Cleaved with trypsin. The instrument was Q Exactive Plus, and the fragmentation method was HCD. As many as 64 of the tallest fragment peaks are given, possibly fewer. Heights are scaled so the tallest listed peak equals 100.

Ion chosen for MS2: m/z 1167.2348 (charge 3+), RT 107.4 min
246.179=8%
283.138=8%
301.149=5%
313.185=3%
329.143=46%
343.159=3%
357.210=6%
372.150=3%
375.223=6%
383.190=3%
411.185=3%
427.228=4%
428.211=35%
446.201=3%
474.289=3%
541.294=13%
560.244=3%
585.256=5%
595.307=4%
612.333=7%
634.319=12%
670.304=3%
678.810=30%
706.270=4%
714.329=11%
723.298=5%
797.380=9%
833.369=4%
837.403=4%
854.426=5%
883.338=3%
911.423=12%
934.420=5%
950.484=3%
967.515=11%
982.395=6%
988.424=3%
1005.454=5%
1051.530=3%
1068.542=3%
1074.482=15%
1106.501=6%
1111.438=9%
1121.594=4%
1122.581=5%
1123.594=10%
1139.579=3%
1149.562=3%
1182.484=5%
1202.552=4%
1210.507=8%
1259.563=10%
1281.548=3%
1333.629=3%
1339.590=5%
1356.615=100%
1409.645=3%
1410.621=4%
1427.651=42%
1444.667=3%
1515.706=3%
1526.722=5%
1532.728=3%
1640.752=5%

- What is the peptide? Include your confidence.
  1) DNVVIAQNLTATTFNQENVAPGQYNYC[Carbamidomethyl]VEVK, 99%

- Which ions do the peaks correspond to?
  {"y2": 246.18, "y3": 375.22, "y4": 474.29, "y5": 634.32, "y6": 797.38, "y7": 911.42, "y8": 1074.48, "y9": 1202.55, "y10": 1259.56, "y11": 1356.62, "y11^2": 678.81, "y12": 1427.65, "y12^2": 714.33, "y13": 1526.72, "y14": 1640.75, "y25^2": 1444.67, "b3": 329.14, "b4": 428.21, "b5": 541.29, "b6": 612.33, "b8": 854.43, "b9": 967.52, "y3-18": 357.21, "y11-17": 1339.59, "y11-17^2": 670.30, "y12-18": 1409.65, "y12-17": 1410.62, "b4-17": 411.19, "b6-17": 595.31, "b8-17": 837.40, "b9-17": 950.48, "b10-17": 1051.53, "b11-18": 1121.59, "b11-17": 1122.58, "a3": 301.15, "int(PGQ)": 283.14, "int(NVV)": 313.19, "int(ENV)": 343.16, "int(NQE)": 372.15, "int(IAQN)": 427.23, "int(PGQY)": 446.20, "int(PGQYN)": 560.24}